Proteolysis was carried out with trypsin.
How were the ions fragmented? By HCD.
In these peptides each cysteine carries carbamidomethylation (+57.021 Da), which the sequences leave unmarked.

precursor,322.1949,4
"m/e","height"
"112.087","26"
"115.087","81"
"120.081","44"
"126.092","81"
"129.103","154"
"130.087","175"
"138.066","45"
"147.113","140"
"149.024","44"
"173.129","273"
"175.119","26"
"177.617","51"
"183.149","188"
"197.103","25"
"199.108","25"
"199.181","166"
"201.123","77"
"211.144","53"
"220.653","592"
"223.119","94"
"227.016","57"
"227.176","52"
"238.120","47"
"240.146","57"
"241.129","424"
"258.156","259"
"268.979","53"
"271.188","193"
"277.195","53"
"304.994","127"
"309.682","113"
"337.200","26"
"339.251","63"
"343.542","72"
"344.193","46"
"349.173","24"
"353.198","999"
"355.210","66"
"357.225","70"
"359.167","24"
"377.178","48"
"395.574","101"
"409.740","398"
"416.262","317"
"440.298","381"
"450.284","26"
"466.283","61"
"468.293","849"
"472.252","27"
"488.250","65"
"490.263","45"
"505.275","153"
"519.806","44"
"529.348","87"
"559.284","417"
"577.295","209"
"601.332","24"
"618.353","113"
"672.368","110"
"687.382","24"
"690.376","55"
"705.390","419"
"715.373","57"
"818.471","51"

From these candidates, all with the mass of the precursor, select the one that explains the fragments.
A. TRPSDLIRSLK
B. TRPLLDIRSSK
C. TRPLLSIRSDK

Answer C: TRPLLSIRSDK.

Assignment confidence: very strong
Ions assigned: 147.113 y1, 349.173 y3, 505.275 y4, 618.353 y5, 309.682 y5^2, 705.390 y6, 353.198 y6^2, 818.471 y7, 409.740 y7^2, 466.283 y8^2, 343.542 y9^3, 395.574 y10^3, 258.156 b2, 355.210 b3, 468.293 b4, 129.103 y1-18, 130.087 y1-17, 488.250 y4-17, 601.332 y5-17, 687.382 y6-18, 344.193 y6-18^2, 240.146 b2-18, 241.129 b2-17, 337.200 b3-18, 450.284 b4-18, 440.298 a4, 173.129 LS-28 internal, 183.149 PL-28 internal, 199.181 LL-28 internal, 201.123 LS internal, 211.144 PL internal, 227.176 LL internal, 357.225 SIR internal, 359.167 RSD internal, 472.252 IRSD internal, 112.087 imm R-17